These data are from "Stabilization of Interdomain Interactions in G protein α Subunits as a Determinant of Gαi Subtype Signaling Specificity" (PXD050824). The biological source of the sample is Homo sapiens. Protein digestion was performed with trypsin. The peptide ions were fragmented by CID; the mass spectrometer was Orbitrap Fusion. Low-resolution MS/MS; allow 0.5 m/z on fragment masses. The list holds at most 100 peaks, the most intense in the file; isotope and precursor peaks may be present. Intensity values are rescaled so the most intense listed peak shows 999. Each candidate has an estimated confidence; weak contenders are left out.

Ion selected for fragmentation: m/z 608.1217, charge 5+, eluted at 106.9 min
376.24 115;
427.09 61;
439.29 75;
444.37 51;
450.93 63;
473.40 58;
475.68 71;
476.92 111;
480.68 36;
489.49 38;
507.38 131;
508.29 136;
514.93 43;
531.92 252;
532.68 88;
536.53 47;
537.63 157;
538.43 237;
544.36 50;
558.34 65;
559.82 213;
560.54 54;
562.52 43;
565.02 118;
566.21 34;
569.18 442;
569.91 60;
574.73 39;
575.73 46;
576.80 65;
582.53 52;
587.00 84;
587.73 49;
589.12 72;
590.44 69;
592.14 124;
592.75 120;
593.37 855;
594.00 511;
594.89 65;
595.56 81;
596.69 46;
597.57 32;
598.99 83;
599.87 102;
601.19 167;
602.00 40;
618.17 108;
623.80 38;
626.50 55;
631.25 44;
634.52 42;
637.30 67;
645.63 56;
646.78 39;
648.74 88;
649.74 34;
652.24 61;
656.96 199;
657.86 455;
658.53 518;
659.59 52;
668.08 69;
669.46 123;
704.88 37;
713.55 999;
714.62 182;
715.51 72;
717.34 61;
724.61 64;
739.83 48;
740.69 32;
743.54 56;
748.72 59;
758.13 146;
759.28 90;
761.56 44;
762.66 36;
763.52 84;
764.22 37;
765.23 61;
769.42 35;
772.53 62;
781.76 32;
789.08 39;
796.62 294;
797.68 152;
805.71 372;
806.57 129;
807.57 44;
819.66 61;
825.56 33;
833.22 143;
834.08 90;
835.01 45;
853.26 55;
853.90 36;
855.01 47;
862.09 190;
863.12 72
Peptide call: [+229.1629]-M[+15.9949]EGGGAEVHAQLPSLEGDLRGPDVK[+229.1629]
Estimated confidence: 0.99
Mods: a TMT 6/10/11-plex tag on the N-terminus, oxidation on M1 and a TMT 6/10/11-plex tag on K25 | Elemental formula: C124[13C]8H216N34[15N]2O43S | Precursor mass error: -1.0 ppm | Bond coverage: 9 of 24 | Protein: Neuroblast differentiation-associated protein AHNAK (AHNAK, Q09666) | Organism: Homo sapiens | Measured neutral mass: 3035.572 Da | Stretches of unproven order: M1-A10, E16-G17, D18-P22, D23-V24
Marked peaks: 713.55: b12 2+, 657.86: y10 2+, 805.71: b14 2+, 656.96: b11 2+, 862.09: b15 2+, 758.13: y12 2+, 669.46: y4-H2O, 592.75: b10 2+, 565.02: y8 2+, 376.24: y1, 590.44: y3